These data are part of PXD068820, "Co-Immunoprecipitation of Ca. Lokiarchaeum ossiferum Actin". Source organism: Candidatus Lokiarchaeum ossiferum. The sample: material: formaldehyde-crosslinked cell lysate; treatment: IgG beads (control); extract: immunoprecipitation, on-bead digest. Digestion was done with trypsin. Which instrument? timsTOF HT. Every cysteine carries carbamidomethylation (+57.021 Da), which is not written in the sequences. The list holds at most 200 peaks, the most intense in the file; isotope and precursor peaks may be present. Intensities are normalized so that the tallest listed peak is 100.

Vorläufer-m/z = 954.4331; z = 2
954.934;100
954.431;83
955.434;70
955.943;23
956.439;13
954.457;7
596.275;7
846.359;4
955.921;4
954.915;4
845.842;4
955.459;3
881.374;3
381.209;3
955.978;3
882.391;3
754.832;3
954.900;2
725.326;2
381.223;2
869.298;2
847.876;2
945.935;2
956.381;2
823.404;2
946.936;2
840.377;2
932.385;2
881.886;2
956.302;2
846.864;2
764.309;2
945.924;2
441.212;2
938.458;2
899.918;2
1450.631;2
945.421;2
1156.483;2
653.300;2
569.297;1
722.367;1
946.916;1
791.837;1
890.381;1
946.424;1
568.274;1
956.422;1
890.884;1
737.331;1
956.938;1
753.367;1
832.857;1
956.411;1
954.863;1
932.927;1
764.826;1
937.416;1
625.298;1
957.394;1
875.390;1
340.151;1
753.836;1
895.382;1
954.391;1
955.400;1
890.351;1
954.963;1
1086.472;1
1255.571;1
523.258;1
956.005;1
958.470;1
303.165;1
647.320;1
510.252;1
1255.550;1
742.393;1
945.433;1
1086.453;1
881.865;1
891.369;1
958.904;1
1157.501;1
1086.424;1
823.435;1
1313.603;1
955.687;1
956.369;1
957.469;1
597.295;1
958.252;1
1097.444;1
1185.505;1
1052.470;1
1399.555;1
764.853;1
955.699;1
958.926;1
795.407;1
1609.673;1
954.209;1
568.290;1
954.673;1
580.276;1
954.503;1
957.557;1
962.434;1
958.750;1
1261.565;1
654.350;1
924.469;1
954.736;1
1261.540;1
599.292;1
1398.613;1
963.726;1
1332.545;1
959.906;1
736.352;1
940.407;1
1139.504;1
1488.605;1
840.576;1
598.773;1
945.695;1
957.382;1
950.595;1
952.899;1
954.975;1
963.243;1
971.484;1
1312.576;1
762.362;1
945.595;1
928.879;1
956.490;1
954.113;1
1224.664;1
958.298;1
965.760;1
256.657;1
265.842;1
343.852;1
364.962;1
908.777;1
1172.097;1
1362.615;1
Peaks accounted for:
| m/z | ion |
|---|---|
| 381.209 | y3 |
| 510.252 | y4 |
| 647.320 | y5 |
| 1156.483 | y9 |
| 1255.550 | y10 |
| 1312.576 | y11 |
| 725.326 | y12^2 |
| 753.836 | y13^2 |
| 596.275 | b6 |
| 653.300 | b7 |
| 823.404 | b9 |
| 1261.540 | b12 |
| 1398.613 | b13 |
| 845.842 | b15^2 |
| 881.374 | b16^2 |
| 895.382 | y16-17^2 |
| 441.212 | b5-18 |
| 795.407 | a9 |
| 945.421 | precursor-18^2 |
| 945.935 | precursor-17^2 |
| 954.431 | precursor^2 |
Assignment: TQATGHGVAFCMHEYAK
Conf.: confident
Intensity explained: 26% | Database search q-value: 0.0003 | Measured neutral mass: 1906.852 Da